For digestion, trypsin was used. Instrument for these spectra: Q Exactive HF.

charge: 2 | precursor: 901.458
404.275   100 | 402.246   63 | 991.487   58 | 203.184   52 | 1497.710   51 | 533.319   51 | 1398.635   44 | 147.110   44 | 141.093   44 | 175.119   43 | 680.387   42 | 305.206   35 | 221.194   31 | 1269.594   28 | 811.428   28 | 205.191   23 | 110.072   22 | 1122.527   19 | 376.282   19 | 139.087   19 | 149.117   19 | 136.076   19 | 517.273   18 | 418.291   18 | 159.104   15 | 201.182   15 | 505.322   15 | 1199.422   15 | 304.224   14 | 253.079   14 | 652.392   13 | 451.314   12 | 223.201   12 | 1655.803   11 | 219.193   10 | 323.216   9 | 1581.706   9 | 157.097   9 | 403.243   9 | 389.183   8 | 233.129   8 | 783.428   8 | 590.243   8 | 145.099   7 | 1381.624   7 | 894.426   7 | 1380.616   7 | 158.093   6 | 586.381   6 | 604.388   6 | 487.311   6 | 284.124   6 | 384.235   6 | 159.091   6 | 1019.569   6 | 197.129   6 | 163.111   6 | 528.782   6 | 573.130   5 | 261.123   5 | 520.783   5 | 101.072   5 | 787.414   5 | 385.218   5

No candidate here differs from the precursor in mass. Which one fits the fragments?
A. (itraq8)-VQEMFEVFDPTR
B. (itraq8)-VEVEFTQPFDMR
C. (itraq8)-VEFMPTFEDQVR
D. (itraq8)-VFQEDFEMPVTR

Option C: (itraq8)-VEFMPTFEDQVR. Matched b and y ions per candidate: 3 for A, 6 for B, 12 for C and 3 for D.

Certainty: very strong
Peak identities:
101.072: imm(Q)
158.093: y(1)-17
175.119: y(1)
376.282: a(1)
384.235: y(3)-18
385.218: y(3)-17
402.246: y(3)
404.275: b(1)
505.322: a(2)
517.273: y(4)
533.319: b(2)
590.243: int PTFED
652.392: a(3)
680.387: b(3)
811.428: b(4)
894.426: y(7)
991.487: y(8)
1122.527: y(9)
1269.594: y(10)
1380.616: y(11)-18
1381.624: y(11)-17
1398.635: y(11)